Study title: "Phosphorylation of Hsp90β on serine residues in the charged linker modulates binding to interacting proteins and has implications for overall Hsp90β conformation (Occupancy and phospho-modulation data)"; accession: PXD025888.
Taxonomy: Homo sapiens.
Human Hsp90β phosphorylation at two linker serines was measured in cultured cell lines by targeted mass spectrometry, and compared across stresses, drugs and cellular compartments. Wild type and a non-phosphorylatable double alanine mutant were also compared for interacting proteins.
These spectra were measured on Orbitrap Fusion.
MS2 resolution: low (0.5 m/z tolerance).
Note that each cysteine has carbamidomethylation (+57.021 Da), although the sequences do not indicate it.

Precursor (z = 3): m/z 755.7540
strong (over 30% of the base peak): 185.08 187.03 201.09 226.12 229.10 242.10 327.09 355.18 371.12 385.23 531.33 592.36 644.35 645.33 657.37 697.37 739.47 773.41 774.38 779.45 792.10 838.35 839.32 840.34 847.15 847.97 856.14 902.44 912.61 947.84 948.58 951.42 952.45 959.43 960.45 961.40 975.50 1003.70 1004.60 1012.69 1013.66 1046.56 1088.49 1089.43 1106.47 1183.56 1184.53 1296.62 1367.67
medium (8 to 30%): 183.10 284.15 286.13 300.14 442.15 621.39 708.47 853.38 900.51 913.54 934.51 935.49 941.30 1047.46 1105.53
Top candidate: AAVEALQSQALHATSQQPLR(+10)K(+8) (0.99)
Modifications: a heavy SILAC label on R20 and a heavy SILAC label on K21 | Elemental formula: C84[13C]12H163N25[15N]6O31 | Theoretical neutral mass: 2264.2356 Da | Explained intensity: 30% | Bond coverage: 12 of 20 | Order taken from the database: S8-Q9, T14-Q17, P18-K21
Assigned peaks:
| m/z | ion |
|---|---|
| 1012.69 | y18++ |
| 912.61 | y16++ |
| 792.10 | y14++ |
| 856.14 | y15++ |
| 1183.56 | y10 |
| 1046.56 | y9 |
| 242.10 | b3 |
| 947.84 | y17++ |
| 975.50 | y8 |
| 1184.53 | y10 iso1 |
| 592.36 | y10++ |
| 531.33 | y4 |
| 1367.67 | y12 |
| 371.12 | b4 |
| 1296.62 | y11 |
| 442.15 | b5 |
| 1047.46 | y9 iso1 |
| 708.47 | y19+++ |